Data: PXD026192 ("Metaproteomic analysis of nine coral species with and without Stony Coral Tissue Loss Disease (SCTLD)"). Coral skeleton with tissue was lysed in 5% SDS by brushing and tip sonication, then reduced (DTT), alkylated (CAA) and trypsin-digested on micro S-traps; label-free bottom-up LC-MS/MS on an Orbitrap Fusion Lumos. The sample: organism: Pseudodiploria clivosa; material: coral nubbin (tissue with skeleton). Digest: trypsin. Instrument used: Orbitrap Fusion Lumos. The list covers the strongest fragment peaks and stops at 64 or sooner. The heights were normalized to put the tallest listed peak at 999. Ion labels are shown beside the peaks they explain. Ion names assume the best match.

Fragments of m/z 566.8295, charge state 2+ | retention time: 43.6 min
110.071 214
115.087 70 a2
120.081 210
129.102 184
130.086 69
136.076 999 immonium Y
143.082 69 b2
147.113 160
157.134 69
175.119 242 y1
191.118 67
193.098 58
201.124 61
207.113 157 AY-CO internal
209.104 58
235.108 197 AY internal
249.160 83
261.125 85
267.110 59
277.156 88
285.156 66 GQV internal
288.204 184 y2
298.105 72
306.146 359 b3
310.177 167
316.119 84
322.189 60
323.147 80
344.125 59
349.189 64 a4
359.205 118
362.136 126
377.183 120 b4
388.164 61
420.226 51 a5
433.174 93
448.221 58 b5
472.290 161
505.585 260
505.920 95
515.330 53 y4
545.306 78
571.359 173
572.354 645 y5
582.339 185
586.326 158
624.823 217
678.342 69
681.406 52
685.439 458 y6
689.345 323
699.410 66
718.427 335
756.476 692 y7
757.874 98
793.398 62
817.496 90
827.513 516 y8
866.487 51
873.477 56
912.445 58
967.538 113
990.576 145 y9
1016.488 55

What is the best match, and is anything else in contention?
AAYAALGQVLR
Assignment confidence: 99%

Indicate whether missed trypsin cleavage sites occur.
None present.

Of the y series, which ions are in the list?
y1, y2, y4, y5, y6, y7, y8 and y9.

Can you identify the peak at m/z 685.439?
The peak at m/z 685.439 is y6: the last 6 residues (LGQVLR), charge 1+.

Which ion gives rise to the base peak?
It is immonium Y at m/z 136.076: the immonium ion of tyrosine.